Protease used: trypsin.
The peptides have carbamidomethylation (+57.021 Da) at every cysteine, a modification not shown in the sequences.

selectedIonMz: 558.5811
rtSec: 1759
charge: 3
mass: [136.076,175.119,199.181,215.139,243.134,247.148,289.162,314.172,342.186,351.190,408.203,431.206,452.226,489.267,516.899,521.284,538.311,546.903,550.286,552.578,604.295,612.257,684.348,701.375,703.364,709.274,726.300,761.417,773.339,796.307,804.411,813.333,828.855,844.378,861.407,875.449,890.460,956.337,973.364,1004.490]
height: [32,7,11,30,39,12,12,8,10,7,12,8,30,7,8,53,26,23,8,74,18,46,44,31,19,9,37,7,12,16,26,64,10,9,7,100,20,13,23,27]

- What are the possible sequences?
  QGRPVYCSNCYNR (near certain)

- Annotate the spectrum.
  136.076 immonium Y, 175.119 y_1, 289.162 y_2, 342.186 b_3, 351.190 b_6++, 431.206 b_7++, 452.226 y_3, 521.284 b_5-NH3, 538.311 b_5, 552.578 precursor-H2O+++, 612.257 y_4, 684.348 b_6-NH3, 701.375 b_6, 709.274 y_5-NH3, 726.300 y_5, 773.339 y_12++, 796.307 y_6-NH3, 813.333 y_6, 844.378 b_7-NH3, 861.407 b_7, 956.337 y_7-NH3, 973.364 y_7

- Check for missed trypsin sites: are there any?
  The peptide contains none.